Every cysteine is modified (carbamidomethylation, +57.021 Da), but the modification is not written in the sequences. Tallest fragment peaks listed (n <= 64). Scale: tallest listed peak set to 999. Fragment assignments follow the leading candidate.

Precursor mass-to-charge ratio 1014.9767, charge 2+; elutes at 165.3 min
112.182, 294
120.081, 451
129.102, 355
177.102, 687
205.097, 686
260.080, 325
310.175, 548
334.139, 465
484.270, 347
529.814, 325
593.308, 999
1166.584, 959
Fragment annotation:
mz,ion
593.308,y4
1166.584,y9
177.102,a2
205.097,b2
310.175,y2
334.139,b3
120.081,imm. F
129.102,y1-H2O
Candidate peptides:
- GFEAGGQDTPSIFEPWYK (strong)
Mods: none
Formula: C95H129N21O29
Calculated mass: 2027.9265 Da
Precursor mass error: +6.1 ppm
Bonds covered: 5 of 17
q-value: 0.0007
Measured neutral mass: 2027.939 Da

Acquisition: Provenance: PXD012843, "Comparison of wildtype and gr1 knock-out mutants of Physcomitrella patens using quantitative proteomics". Sample organism: Physcomitrium patens. Sample details: material: protonema; treatment: low light; mixed genotypes: wild type background (plastid roGFP2 sensor line) and gr1 knockout. Proteins were cut into peptides with trypsin. Fragmentation was carried out by HCD, with Q Exactive as the instrument.